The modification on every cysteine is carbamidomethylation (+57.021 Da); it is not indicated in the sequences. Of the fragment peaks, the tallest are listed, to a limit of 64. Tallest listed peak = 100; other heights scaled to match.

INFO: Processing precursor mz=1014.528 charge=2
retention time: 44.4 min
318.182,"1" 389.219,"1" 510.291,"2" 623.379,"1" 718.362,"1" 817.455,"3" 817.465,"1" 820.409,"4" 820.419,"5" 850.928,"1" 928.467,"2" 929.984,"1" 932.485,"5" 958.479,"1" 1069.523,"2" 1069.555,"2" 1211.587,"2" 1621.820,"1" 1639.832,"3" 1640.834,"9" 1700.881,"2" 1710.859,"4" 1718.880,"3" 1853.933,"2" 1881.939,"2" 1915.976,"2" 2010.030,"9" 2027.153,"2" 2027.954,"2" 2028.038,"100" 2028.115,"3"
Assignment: IGFAPTMGALHN(deam)GHLSLYK
Confidence: almost certain
Modifications: deamidation on N12 | Formula: C93H142N24O25S | Backbone bonds with an ion: 10 of 18 | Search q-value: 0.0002 | Source protein: Pantothenate synthetase (panC, A0A3M7TJQ2) | Position in protein: 24-42 | Organism: Chryseobacterium nematophagum | Order taken from the database: I1-F3, P5-M7, G8-L10, G13-H14, S16-L17
Labelled peaks: 318.182 [b3]; 389.219 [b4]; 510.291 [y4]; 623.379 [y5]; 718.362 [b7]; 817.455 [y7]; 820.419 [y15++]; 850.928 [b17-H2O++]; 932.485 [y8]; 1069.555 [y9]; 1211.587 [b12]; 1621.820 [y15-H2O]; 1639.832 [y15]; 1700.881 [b17-H2O]; 1710.859 [y16]; 1718.880 [b17]; 1853.933 [a18]; 1881.939 [b18]; 2028.038 [parent]

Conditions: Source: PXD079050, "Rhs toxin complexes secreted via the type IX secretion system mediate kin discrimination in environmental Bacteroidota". The specimen is from Chryseobacterium nematophagum. Proteolysis was carried out with trypsin. Mass spectrometer: timsTOF HT.